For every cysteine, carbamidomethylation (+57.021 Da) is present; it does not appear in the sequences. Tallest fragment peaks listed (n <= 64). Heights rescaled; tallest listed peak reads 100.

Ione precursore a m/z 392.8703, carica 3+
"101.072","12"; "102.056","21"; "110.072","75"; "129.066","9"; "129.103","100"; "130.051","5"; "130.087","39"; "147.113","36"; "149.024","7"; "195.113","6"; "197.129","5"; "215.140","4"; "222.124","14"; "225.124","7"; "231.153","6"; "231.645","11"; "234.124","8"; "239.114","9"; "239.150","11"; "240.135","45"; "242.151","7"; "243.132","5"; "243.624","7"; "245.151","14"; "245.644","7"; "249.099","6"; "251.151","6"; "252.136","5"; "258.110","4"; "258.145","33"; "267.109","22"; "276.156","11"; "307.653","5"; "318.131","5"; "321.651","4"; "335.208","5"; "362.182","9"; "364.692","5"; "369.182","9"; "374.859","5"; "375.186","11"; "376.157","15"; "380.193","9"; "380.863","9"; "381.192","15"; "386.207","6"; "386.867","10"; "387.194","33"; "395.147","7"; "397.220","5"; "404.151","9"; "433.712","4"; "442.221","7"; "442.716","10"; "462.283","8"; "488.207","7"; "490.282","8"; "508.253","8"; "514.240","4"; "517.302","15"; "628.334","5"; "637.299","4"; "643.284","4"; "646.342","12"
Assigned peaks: y1 147.113; y2 276.156; y4 517.302; b6^2 387.194; y1-18 129.103; y1-17 130.087; y2-18 258.145; y3-18 386.207; b2-18 239.150; b2-17 240.135; b4-17 490.282; b4-18^2 245.151; b4-17^2 245.644; b5-17 643.284; b5-18^2 321.651; b7-18^2 442.221; b7-17^2 442.716; a1 101.072; prec-18^3 386.867; LQ internal 242.151; LH internal 251.151; QE internal 258.110; LHE(al) internal 404.151; immonium E 102.056; immonium H 110.072
Top candidate: QKLHELQEK and an aluminium ion in place of three protons (+23.958 Da), position not fixed by the fragments (0.90)
Organism: Homo sapiens

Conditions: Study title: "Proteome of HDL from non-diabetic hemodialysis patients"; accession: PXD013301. The specimen is from Homo sapiens. Sample details: material: HDL from plasma; clinical group: healthy control (potential kidney donor). Digestion protease: trypsin. The mass spectrometer was Q Exactive.